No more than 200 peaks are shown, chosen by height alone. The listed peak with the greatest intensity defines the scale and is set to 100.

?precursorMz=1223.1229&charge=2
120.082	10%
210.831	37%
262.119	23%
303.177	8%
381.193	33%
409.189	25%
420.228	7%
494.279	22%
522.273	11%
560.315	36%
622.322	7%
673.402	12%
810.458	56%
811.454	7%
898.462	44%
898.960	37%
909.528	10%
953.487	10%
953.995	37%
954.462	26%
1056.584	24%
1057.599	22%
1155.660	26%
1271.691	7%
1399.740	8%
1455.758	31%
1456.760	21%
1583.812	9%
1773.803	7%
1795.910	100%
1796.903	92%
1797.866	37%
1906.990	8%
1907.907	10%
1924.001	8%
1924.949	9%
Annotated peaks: 303.177 y2; 560.315 y5; 673.402 y6; 810.458 y7; 909.528 y8; 1056.584 y9; 1155.660 y10; 1455.758 y14; 1583.812 y15; 1795.910 y17; 898.462 y17++; 1924.001 y18; 262.119 b3; 409.189 b4; 522.273 b5; 953.487 y18-H2O++; 381.193 a4; 494.279 a5; 120.082 F immonium; 898.960 y17++ M+1; 1456.760 y14 M+1; 1796.903 y17 M+1
Proposed peptide: GFGFIQPDQGGADVFVHISAVQR [0.99]
Calculated mass: 2444.2237 Da
Mass error: +3.1 ppm
Share of listed intensity explained: 74%
Backbone bonds with an ion: 13 of 22
Stretches of unproven order: G1-G3, P7-D8, G10-D13, S19-V21, Q22-R23

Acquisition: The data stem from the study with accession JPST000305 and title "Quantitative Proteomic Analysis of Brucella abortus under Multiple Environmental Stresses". The specimen is from Brucella abortus. The sample: strain: 104-M; material: cells. Cleavage enzyme: trypsin. MS/MS acquired on Q Exactive.